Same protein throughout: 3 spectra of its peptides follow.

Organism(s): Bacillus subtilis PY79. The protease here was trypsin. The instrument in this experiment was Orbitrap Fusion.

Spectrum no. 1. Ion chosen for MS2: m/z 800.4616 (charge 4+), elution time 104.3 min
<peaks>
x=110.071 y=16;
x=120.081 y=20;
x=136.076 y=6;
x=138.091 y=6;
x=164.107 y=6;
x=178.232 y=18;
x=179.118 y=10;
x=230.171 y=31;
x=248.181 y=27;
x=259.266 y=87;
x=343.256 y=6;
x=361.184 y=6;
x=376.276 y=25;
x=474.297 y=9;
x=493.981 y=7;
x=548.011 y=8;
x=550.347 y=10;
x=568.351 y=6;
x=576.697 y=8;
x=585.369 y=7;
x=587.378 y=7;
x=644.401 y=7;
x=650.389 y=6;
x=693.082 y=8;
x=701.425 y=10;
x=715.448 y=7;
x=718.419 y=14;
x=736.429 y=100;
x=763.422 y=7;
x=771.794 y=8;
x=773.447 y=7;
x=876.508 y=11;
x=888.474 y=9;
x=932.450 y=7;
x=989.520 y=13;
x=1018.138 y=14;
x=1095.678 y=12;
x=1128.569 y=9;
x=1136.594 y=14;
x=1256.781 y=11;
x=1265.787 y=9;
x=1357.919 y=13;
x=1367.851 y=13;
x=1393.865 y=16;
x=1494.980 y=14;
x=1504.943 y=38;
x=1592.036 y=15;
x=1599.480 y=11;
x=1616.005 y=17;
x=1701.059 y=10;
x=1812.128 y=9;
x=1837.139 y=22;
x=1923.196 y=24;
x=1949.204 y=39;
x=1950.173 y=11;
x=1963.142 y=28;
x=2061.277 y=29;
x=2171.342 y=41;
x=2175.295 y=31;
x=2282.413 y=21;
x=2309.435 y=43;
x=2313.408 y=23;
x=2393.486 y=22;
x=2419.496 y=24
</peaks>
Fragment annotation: [(230.171, "tag ion"), (376.276, "y1"), (120.081, "immonium F"), (110.071, "immonium H"), (1592.036, "y10"), (1136.594, "b8"), (1494.980, "y9"), (1357.919, "y8"), (989.520, "b7"), (1950.173, "y13"), (888.474, "b6"), (474.297, "b2"), (587.378, "b3"), (644.401, "b4"), (773.447, "b5")]
What it could be:
#1 [+229.1629]-MLLGEDTFLPC[+57.0215]TPHGIVELLK[+229.1629]K[+229.1629]: 0.98

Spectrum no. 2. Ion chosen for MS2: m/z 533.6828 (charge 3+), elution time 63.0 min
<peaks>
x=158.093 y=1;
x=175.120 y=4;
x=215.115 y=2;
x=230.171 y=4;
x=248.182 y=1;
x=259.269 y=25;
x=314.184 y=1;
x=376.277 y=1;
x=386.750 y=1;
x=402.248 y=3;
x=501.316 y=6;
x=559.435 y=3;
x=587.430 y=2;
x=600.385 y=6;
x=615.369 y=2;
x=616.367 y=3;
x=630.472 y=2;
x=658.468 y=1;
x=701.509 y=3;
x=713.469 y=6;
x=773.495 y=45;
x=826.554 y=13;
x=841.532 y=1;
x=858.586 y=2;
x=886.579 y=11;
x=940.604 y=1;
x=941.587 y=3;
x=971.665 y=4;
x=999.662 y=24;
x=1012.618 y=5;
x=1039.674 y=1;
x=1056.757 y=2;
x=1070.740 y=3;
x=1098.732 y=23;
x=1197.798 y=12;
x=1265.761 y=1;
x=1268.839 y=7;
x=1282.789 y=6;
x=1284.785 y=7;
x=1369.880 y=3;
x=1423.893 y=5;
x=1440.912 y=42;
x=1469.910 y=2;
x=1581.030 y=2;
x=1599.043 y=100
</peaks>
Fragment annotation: [(1599.043, "prec"), (773.495, "b3"), (999.662, "b5"), (1098.732, "b6"), (826.554, "y8"), (1197.798, "b7"), (886.579, "b4"), (1268.839, "b8"), (501.316, "y5"), (600.385, "y6"), (713.469, "y7"), (1012.618, "y10"), (230.171, "tag ion"), (971.665, "a5"), (175.120, "y1"), (402.248, "y4"), (941.587, "y9"), (1070.740, "a6"), (559.435, "a1"), (587.430, "b1"), (215.115, "y2-NH3"), (630.472, "a2"), (858.586, "a4"), (158.093, "y1-NH3"), (314.184, "y3-NH3"), (658.468, "b2")]
What it could be:
#1 [+229.1629]-K[+229.1629]ADILVVAVGR: 0.99

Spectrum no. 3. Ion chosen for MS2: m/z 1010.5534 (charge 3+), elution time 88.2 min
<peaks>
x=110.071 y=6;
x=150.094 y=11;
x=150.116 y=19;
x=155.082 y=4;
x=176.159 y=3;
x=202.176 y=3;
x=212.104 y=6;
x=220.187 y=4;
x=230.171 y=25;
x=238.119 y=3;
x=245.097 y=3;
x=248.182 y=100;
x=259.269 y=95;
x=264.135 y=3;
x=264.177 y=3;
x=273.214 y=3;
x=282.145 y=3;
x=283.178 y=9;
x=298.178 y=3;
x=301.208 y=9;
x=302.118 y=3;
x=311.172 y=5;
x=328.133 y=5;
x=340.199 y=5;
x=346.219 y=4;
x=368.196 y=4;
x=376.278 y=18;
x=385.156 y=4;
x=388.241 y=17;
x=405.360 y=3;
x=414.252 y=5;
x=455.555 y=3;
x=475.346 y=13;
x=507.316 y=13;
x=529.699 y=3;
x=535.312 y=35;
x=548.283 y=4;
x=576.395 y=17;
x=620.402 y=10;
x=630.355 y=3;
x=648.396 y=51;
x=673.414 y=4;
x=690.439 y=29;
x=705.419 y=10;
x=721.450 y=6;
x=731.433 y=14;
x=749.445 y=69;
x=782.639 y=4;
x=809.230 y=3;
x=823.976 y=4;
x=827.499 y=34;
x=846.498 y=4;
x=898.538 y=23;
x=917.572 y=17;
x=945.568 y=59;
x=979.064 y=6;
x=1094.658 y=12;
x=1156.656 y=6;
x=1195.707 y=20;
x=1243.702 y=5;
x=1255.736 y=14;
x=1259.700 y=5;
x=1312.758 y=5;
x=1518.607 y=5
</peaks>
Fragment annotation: [(749.445, "b5"), (945.568, "b7"), (648.396, "b4"), (535.312, "b3"), (827.499, "y5"), (690.439, "y4"), (230.171, "tag ion"), (898.538, "y6"), (1195.707, "y9-CH4SO"), (376.278, "y1"), (576.395, "y3"), (388.241, "b2"), (917.572, "a7"), (1255.736, "b11"), (731.433, "b5-H2O"), (507.316, "a3"), (475.346, "y2"), (1094.658, "y8-CH4SO"), (620.402, "a4"), (301.208, "b1"), (721.450, "a5"), (1156.656, "b10"), (212.104, "internal PGG"), (110.071, "immonium H"), (1312.758, "b12"), (414.252, "y5++"), (311.172, "internal VPGG"), (1259.700, "y9"), (368.196, "internal PGGVG"), (846.498, "b6"), (155.082, "internal PG"), (673.414, "y4-NH3"), (298.178, "internal TPV"), (302.118, "internal GPM[+15.9949]"), (630.355, "y9++"), (273.214, "a1"), (245.097, "internal PM[+15.9949]")]
What it could be:
#1 [+229.1629]-ASFITPVPGGVGPM[+15.9949]TITM[+15.9949]LAHNTVK[+229.1629]: 0.99

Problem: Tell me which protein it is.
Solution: Bifunctional protein FolD (folD, P54382).

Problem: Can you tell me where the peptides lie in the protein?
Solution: MLLGEDTFLPCTPHGIVELLKK (130-151), KADILVVAVGR (201-211), ASFITPVPGGVGPMTITMLAHNTVK (252-276).

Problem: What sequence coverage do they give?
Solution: A total of 58 of 283 residues (20%).